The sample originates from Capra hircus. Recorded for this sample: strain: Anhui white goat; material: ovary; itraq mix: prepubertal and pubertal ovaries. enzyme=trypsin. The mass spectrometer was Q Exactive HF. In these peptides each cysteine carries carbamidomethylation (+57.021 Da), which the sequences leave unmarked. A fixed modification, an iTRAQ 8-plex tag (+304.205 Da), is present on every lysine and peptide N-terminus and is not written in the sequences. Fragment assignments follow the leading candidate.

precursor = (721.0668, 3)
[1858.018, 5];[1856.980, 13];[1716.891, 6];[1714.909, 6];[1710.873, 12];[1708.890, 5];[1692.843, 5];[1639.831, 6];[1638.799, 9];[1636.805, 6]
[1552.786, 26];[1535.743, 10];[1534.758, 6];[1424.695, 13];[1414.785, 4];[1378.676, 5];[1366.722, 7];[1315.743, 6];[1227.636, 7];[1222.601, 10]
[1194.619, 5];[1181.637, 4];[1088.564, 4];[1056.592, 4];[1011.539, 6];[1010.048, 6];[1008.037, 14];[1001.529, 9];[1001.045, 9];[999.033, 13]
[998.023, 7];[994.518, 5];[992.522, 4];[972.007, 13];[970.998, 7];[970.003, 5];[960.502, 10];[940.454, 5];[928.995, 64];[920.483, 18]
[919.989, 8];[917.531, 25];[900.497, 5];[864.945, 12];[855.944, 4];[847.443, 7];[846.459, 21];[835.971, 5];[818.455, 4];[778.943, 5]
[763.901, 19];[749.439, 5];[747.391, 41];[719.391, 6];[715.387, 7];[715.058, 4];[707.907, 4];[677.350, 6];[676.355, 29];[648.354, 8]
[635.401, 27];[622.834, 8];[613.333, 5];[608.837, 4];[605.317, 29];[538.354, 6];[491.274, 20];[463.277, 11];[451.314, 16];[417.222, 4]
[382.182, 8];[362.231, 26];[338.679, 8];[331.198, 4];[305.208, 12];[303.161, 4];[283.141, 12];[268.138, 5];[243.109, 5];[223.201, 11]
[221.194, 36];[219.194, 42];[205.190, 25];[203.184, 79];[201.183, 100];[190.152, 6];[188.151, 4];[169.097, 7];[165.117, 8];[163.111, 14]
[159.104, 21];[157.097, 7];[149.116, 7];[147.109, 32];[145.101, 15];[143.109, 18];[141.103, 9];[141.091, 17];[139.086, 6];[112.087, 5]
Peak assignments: 112.087 [imm(R-NH3)]; 283.141 [int PAN]; 362.231 [b1+]; 451.314 [y1+]; 463.277 [a2+]; 491.274 [b2+]; 538.354 [y2+]; 605.317 [b3+]; 622.834 [b9++]; 635.401 [y3+]; 676.355 [b4+]; 707.907 [y10++]; 715.058 [p-H2O+++]; 715.387 [p-NH3+++]; 719.391 [a5+]; 747.391 [b5+]; 749.439 [y4+]; 763.901 [b12++]; 778.943 [y12++]; 835.971 [y13++]; 846.459 [b6+]; 855.944 [b14++]; 917.531 [y6+]; 960.502 [b7+]; 1056.592 [y7-NH3+]; 1088.564 [b8+]; 1227.636 [b9-NH3+]; 1315.743 [y9+]; 1414.785 [y10+]; 1710.873 [b14+]
Peptide: GENAAVNQRPANPSK (99%)
Modifications: only the fixed ones
Precursor mass error: -3.5 ppm
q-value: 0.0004
Measured neutral mass: 2160.179 Da
Residues whose order the peaks leave open: P10-A11